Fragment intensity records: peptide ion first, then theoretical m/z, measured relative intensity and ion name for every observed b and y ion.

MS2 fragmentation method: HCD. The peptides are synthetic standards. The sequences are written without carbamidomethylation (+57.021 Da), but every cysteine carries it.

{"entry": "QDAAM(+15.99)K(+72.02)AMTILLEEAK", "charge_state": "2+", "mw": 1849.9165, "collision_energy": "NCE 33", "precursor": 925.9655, "moz": [147.113,218.150,244.093,315.130,347.193,386.167,476.235,533.202,589.319,702.403,815.487,916.535,1047.575,1118.613,1318.729], "RelativeIntensity": [0.82,0.92,0.83,1.00,0.47,0.22,0.37,0.24,0.45,0.59,0.22,0.53,0.60,0.88,0.31], "annotation": ["y1","y2","b2","b3","y3","b4","y4","b5","y5","y6","y7","y8","y9","y10","y11"]}

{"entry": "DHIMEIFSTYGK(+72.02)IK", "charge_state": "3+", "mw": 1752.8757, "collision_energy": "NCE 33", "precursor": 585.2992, "moz": [147.113,253.093,260.197,340.703,366.177,460.313,497.218,517.334,626.260,680.398,739.344,781.445,868.477,886.413,973.445,1015.546], "RelativeIntensity": [0.16,0.47,0.13,0.04,0.46,0.09,0.20,0.58,1.00,0.47,0.63,0.30,0.39,0.10,0.03,0.07], "annotation": ["y1","b2","y2","y5++","b3","y3","b4","y4","b5","y5","b6","y6","y7","b7","b8","y8"]}

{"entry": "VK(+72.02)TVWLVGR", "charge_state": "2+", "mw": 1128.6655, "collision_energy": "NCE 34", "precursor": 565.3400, "moz": [175.119,232.140,300.192,331.209,401.239,444.293,515.806,630.372,729.441,830.488,1030.604], "RelativeIntensity": [0.20,0.10,0.22,0.07,0.11,0.11,0.01,0.35,0.25,1.00,0.09], "annotation": ["y1","y2","b2","y3","b3","y4","y8++","y5","y6","y7","y8"]}

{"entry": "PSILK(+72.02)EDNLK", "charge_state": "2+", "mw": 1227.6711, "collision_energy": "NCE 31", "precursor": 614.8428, "moz": [147.113,185.092,260.197,298.176,370.713,374.240,411.260,466.258,485.248,489.267,522.800,541.790,566.316,611.376,618.309,740.419,818.425,855.446,931.509,969.489,1044.594,1082.573,1131.626], "RelativeIntensity": [0.46,1.00,0.14,0.59,0.01,0.23,0.16,0.11,0.01,0.24,0.03,0.01,0.01,0.13,0.36,0.02,0.67,0.14,0.77,0.07,0.42,0.02,0.57], "annotation": ["y1","b2","y2","b3","b6++","y3","b4","y7++","b8++","y4","y8++","b9++","y9++","b5","y5","b6","y6","b7","y7","b8","y8","b9","y9"]}

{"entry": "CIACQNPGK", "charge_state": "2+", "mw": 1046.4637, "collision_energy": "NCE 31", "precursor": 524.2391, "moz": [147.113,204.134,272.148,274.122,301.187,345.159,352.163,387.682,415.230,543.289,633.248,703.319,747.291,774.356,887.440], "RelativeIntensity": [0.10,0.05,0.01,0.27,0.55,0.09,0.02,0.01,0.12,0.08,0.01,0.17,0.03,1.00,0.05], "annotation": ["y1","y2","y5++","b2","y3","b3","y6++","y7++","y4","y5","b5","y6","b6","y7","y8"]}

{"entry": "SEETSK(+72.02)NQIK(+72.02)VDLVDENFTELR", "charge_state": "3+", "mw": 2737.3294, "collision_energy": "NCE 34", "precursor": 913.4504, "moz": [175.119,217.082,288.203,346.124,417.246,518.293,779.405,908.447,976.422,1023.474,1037.495,1089.506,1122.543,1235.627,1350.654,1449.722], "RelativeIntensity": [1.00,0.44,0.37,0.11,0.08,0.15,0.24,0.42,0.10,0.82,0.10,0.17,0.40,0.11,0.36,0.20], "annotation": ["y1","b2","y2","b3","y3","y4","y6","y7","b8","y8","b17++","b9","y9","y10","y11","y12"]}

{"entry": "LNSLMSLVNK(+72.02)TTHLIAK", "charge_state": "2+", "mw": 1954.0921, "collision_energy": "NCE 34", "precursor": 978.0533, "moz": [147.113,218.150,228.134,315.166,331.234,428.250,444.318,581.377,646.323,682.425,764.432,783.472,983.588,1097.631,1196.700,1309.784,1396.816,1527.856], "RelativeIntensity": [0.31,0.29,0.47,1.00,0.13,0.16,0.11,0.24,0.10,0.18,0.09,0.18,0.13,0.63,0.60,0.17,0.56,0.37], "annotation": ["y1","y2","b2","b3","y3","b4","y4","y5","b6","y6","y13++","y7","y8","y9","y10","y11","y12","y13"]}

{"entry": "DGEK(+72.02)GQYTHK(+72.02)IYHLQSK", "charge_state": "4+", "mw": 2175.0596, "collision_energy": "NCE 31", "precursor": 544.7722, "moz": [147.113,173.056,234.145,302.098,306.677,344.151,362.203,409.228,430.198,442.910,444.751,475.287,497.265,502.214,522.247,539.951,544.809,558.958,612.346,613.338,625.664,648.315,663.862,668.678,687.294,745.394,775.410,809.423,837.934,888.494,937.992,1088.610], "RelativeIntensity": [0.63,0.37,0.13,0.25,0.05,0.03,0.12,0.14,0.03,0.03,0.08,0.16,0.07,0.02,0.04,0.19,1.00,0.24,0.11,0.34,0.34,0.09,0.08,0.04,0.01,0.38,0.16,0.07,0.22,0.06,0.01,0.06], "annotation": ["y1","b2","y2","b3","y5++","b6++","y3","y9+++","b10+++","y10+++","y7++","y4","y11+++","b4","b12+++","y12+++","y8++","y13+++","y5","y9++","y14+++","b15+++","y10++","y15+++","b6","y11++","y6","y12++","y13++","y7","y14++","y8"]}

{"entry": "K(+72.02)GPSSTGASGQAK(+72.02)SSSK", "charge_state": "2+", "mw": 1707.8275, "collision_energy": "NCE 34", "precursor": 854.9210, "moz": [147.113,234.145,258.145,321.177,355.198,408.209,608.325,679.362,726.352,807.421,845.400,864.442,951.474,1022.511,1079.533,1180.580,1267.612,1354.645,1451.697,1508.719], "RelativeIntensity": [0.43,0.20,0.65,0.31,0.24,0.61,0.34,0.38,0.54,0.12,0.16,0.36,0.71,0.60,1.00,0.57,0.53,0.24,0.22,0.14], "annotation": ["y1","y2","b2","y3","b3","y4","y5","y6","y15++","y7","b9","y8","y9","y10","y11","y12","y13","y14","y15","y16"]}

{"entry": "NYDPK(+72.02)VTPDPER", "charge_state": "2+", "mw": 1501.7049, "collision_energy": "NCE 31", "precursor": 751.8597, "moz": [175.119,278.114,304.162,357.674,393.140,395.193,401.214,490.193,507.267,516.241,555.793,613.294,690.309,714.342,789.378,813.410,890.425,1013.526,1110.579,1225.606], "RelativeIntensity": [0.25,0.43,0.01,0.01,0.22,0.02,1.00,0.02,0.03,0.03,0.64,0.48,0.05,0.58,0.05,0.37,0.04,0.09,0.86,0.21], "annotation": ["y1","b2","y2","y6++","b3","b6++","y3","b4","y8++","y4","y9++","y5","b5","y6","b6","y7","b7","y8","y9","y10"]}